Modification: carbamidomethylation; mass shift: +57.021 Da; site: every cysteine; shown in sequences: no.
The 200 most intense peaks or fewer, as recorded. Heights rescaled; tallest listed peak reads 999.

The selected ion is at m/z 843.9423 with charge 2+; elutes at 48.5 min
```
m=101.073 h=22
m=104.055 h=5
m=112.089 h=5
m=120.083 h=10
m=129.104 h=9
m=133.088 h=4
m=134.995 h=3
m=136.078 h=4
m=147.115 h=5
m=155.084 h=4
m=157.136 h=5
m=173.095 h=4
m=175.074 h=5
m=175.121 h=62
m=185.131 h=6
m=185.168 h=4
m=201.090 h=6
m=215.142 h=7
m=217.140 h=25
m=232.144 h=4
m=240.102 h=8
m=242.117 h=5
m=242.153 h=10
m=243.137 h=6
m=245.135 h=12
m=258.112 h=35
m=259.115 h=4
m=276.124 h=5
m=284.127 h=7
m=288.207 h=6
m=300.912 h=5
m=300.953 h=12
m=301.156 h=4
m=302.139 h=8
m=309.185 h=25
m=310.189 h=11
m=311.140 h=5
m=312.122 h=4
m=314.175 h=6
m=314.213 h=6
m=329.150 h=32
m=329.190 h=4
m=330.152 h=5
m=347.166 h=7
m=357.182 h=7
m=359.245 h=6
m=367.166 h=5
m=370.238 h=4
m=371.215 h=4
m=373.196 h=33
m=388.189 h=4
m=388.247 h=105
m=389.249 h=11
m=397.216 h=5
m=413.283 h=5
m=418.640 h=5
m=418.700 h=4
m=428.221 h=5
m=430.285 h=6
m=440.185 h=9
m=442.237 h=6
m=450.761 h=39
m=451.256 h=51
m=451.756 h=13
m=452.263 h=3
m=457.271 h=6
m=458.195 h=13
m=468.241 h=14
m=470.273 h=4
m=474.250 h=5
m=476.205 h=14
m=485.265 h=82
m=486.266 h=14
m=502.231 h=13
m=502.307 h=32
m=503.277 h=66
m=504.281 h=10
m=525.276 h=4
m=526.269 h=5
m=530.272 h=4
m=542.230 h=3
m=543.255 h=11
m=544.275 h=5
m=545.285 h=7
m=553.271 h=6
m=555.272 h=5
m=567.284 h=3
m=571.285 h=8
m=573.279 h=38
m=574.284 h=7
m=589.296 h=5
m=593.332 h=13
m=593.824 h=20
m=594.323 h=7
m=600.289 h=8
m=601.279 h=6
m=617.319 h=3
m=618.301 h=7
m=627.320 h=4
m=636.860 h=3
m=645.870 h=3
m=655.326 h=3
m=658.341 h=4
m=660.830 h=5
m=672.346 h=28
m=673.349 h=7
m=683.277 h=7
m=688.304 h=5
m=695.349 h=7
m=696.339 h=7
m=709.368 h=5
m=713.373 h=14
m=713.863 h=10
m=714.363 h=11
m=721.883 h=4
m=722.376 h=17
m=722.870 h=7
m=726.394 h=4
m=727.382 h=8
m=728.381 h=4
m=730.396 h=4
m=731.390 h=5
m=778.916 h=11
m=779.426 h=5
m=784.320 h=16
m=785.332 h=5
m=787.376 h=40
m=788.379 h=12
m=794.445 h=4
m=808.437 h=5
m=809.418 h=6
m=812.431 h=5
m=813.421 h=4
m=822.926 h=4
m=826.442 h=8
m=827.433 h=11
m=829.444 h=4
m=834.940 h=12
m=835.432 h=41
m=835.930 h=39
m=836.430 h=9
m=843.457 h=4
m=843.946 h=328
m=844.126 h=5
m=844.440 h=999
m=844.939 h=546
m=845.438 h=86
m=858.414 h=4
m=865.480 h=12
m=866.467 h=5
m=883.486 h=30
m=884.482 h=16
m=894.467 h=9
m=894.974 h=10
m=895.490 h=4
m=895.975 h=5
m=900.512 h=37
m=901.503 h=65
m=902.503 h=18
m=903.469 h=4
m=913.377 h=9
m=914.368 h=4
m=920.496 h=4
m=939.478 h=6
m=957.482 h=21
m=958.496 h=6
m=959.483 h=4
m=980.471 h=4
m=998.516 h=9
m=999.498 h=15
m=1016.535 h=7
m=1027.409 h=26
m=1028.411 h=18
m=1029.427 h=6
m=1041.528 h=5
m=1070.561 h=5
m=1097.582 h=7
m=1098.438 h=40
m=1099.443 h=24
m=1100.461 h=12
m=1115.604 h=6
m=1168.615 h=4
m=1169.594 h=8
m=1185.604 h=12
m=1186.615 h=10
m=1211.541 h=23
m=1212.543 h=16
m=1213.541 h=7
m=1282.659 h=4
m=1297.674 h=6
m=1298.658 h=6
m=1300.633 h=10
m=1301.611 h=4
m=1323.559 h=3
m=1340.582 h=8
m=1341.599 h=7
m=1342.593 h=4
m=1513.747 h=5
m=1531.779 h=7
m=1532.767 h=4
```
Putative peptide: MLQEAVDGLIDNGRR
Match probability: 99%
Could also be: none
Mods: none | Chemical formula: C69H119N23O24S | Precursor error: +10.7 ppm | From protein: DNA-directed RNA polymerase subunit beta' (rpoC, P77839) | Protein positions: 287-301 | Neutral mass: 1685.870 Da
Interpreted peaks: 101.073 (imm Q), 104.055 (imm M), 112.089 (imm R-17), 173.095 (int(EA-28)), 175.121 (y1), 201.090 (int(EA)), 217.140 (a2), 240.102 (int(QE-18)), 242.153 (int(LQ)), 245.135 (b2), 258.112 (int(QE)), 259.115 (int(QE) iso1), 311.140 (int(QEA-18)), 329.150 (int(QEA)), 330.152 (int(QEA) iso1), 370.238 (y3-18), 371.215 (y3-17), 373.196 (b3), 388.247 (y3), 389.249 (y3 iso1), 428.221 (int(QEAV)), 442.237 (int(LQEA)), 450.761 (y8^2), 485.265 (y4-17), 486.266 (y4-17 iso1), 545.285 (a5), 555.272 (b5-18), 573.279 (b5), 574.284 (b5 iso1), 593.332 (y11^2), 600.289 (y5-17), 617.319 (y5), 655.326 (b6-17), 672.346 (b6), 673.349 (b6 iso1), 713.373 (y6-17), 721.883 (y13^2), 787.376 (b7), 788.379 (b7 iso1), 834.940 (parent-18^2), 835.432 (parent-17^2), 835.930 (parent-17^2 iso1), 836.430 (parent-17^2 iso2), 843.946 (parent^2), 883.486 (y8-17), 884.482 (y8-17 iso1), 900.512 (y8), 939.478 (b9-18), 957.482 (b9), 998.516 (y9-17), 1070.561 (b10), 1097.582 (y10-17), 1168.615 (y11-17), 1185.604 (b11), 1186.615 (b11 iso1), 1297.674 (y12-17)

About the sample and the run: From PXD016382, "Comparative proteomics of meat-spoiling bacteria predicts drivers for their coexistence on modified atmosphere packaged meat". Recorded for this sample: material: bacterial cells; medium: meat simulation medium; time: exponential growth phase. Digestion enzyme: trypsin. Measured on Q Exactive HF-X (HCD).